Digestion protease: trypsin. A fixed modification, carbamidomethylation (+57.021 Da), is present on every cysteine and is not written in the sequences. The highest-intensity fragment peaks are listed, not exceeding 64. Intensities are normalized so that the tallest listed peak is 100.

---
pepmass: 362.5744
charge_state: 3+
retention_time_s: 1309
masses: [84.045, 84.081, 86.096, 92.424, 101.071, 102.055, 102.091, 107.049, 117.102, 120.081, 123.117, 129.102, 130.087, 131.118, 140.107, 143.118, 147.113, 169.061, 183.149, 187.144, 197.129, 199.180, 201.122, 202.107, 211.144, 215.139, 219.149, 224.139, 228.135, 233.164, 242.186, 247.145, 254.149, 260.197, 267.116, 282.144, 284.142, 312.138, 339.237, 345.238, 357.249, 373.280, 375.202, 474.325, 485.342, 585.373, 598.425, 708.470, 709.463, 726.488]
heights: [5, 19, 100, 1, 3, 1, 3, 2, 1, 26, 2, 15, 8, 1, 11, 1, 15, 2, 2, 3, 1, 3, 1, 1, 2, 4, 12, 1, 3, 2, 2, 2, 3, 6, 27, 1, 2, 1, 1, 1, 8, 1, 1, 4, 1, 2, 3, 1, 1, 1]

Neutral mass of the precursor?
Computed: 1084.701 Da. Method: (m/z − 1.00728) × 3.

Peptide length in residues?
The peptide is 9 residues long.

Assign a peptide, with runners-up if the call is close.
IFVQLKPLK - 0.99

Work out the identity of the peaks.
147.113: y1; 260.197: y2; 357.249: y3; 485.342: y4; 598.425: y5; 726.488: y6; 129.102: y1-H2O; 130.087: y1-NH3; 242.186: y2-H2O; 339.237: y3-H2O; 709.463: y6-NH3; 233.164: a2; 183.149: internal-PL-CO; 211.144: internal-PL; 219.149: internal-FV-CO; 228.135: internal-VQ; 247.145: internal-FV; 375.202: internal-FVQ; 84.045: Q-NH3 immonium; 84.081: K-NH3 immonium; 86.096: L/I immonium; 101.071: Q immonium; 120.081: F immonium